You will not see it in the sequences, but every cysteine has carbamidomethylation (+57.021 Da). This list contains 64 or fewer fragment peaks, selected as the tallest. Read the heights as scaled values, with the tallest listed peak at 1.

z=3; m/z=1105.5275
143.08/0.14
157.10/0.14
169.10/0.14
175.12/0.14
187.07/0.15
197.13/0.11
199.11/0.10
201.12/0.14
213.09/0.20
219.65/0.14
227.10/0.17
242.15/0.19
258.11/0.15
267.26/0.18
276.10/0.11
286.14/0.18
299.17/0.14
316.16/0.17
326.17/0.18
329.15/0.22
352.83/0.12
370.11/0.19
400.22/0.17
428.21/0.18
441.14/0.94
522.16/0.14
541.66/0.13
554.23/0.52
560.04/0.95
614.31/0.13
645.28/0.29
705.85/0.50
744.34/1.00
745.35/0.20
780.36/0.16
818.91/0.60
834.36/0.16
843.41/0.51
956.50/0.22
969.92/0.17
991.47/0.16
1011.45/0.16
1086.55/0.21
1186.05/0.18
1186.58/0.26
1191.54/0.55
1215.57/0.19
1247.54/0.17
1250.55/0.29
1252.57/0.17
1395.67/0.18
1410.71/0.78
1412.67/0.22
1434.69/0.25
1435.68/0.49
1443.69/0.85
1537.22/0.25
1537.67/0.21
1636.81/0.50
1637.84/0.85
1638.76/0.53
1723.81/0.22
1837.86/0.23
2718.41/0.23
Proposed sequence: AAVGEPAFLSEEFQNSPEPDLEIVVCSGHGK as its M+1 isotope, probability 0.90
PTMs: only the fixed ones
Chemical formula: C145H221N37O50S
Theoretical neutral mass: 3312.5609 Da
Matched intensity: 40%
Protein's organism: Homo sapiens
Precursor neutral mass: 3313.561 Da (M+1 peak)
Residues the ladder does not order: P6-S10, E11-Q14, P17-E18, P19-E22, C26-K31
Fragment assignments: 143.08 -> b(2), 242.15 -> b(3), 286.14 -> int. VGE, 299.17 -> b(4), 316.16 -> int. PAF, 326.17 -> int. PDL, 400.22 -> a(5), 428.21 -> b(5), 645.28 -> y(6), 705.85 -> y(13)++, 744.34 -> y(7), 818.91 -> y(15)++, 843.41 -> y(8), 956.50 -> y(9), 1186.05 -> y(21)++, 1410.71 -> y(13), 1434.69 -> y(26)-H2O++, 1443.69 -> y(26)++, 1636.81 -> y(15), 1723.81 -> y(16), 1837.86 -> y(17)

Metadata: The origin of the sample is Homo sapiens. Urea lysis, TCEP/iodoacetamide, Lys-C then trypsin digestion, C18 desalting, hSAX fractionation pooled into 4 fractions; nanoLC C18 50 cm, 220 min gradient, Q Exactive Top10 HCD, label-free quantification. Experimental condition: strain: NB4; material: cells; medium: RPMI-1640; method: label-free nanoLC-MS/MS, Q Exactive, Top10 HCD. Fragmentation: HCD.